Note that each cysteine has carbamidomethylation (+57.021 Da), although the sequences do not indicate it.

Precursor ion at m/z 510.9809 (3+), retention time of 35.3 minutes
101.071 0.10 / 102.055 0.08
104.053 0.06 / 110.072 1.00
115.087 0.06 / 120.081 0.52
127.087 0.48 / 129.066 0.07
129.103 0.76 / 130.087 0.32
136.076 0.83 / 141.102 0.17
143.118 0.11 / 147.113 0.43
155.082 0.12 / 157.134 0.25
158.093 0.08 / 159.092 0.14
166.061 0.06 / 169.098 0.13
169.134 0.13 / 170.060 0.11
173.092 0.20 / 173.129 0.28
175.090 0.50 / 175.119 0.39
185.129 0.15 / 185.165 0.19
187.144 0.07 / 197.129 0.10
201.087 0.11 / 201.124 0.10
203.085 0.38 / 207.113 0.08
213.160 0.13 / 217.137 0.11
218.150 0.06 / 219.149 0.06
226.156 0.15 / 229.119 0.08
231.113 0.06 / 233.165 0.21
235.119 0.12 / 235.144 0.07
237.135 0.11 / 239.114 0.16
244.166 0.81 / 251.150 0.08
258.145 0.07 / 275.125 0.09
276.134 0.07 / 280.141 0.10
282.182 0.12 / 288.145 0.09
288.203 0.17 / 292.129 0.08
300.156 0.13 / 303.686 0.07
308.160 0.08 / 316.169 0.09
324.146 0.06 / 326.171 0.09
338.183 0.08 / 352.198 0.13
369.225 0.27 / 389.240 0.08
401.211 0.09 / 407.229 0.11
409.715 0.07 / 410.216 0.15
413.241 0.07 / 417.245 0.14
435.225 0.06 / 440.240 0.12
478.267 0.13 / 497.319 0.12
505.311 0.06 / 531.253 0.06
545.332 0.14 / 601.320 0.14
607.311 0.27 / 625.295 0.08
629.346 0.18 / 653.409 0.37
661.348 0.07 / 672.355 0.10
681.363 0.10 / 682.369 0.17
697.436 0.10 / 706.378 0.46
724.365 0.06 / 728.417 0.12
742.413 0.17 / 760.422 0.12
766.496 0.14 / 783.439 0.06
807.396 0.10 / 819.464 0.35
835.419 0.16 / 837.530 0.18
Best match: HPALFKAIGVKPPR
Conf.: 99%
Mods: none
Formula: C73H119N21O15
Monoisotopic mass: 1529.9195 Da
Explained intensity: 21%
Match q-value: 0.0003
Observed mass: 1529.921 Da
Order not shown by the fragments: A3-K6, G9-V10
Annotation: 110.072 -> immonium H | 120.081 -> immonium F | 158.093 -> y1-NH3 | 175.119 -> y1 | 235.119 -> b2 | 282.182 -> PAL internal | 288.145 -> b3-H2O | 352.198 -> y3-NH3 | 369.225 -> y3 | 497.319 -> y4 | 653.409 -> y6 | 697.436 -> y13++ | 766.496 -> y7 | 837.530 -> y8

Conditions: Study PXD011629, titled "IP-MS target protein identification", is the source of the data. Sample details: material: SDS-PAGE gel band of immunoprecipitate; treatment: immunoprecipitation with monoclonal antibody; extract: antibody pull-down, in-gel digest. The digest was prepared with trypsin. Which fragmentation method? HCD.